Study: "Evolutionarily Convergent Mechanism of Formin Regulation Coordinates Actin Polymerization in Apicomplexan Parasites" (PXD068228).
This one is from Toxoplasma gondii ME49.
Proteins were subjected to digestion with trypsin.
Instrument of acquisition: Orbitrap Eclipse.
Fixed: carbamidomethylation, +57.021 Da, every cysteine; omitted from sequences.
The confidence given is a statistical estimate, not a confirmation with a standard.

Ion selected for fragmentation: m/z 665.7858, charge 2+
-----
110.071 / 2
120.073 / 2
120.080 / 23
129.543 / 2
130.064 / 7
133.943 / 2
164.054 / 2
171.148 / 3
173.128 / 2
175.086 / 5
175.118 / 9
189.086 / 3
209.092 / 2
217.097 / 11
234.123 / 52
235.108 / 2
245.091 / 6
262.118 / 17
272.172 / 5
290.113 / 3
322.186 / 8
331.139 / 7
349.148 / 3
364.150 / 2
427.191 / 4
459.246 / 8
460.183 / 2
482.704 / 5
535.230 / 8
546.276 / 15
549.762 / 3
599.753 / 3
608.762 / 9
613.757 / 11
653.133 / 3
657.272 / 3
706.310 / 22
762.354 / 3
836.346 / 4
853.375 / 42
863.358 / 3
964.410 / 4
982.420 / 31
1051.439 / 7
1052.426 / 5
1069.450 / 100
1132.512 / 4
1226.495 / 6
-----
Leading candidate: NFSEFCSHFR [99%]
Mods: only the fixed ones; Monoisotopic mass: 1329.5561 Da; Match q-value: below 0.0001; Protein match: Myosin-B/C (O00936); Protein positions: 718-727; Species: Toxoplasma gondii
Assignments:
ion	m/z
immonium H	110.071
immonium F	120.080
y1	175.118
int. FS-H2O	217.097
a2	234.123
int. FS	235.108
b2-NH3	245.091
b2	262.118
y2	322.186
b3-H2O	331.139
b3	349.148
int. FSE	364.150
y6^2	427.191
y3	459.246
b4-H2O	460.183
y7-H2O^2	482.704
y8^2	535.230
y4	546.276
y9-H2O^2	599.753
y9^2	608.762
prec-NH3^2	657.272
y5	706.310
y6-NH3	836.346
y6	853.375
y7-H2O	964.410
y7	982.420
y8-H2O	1051.439
y8-NH3	1052.426
y8	1069.450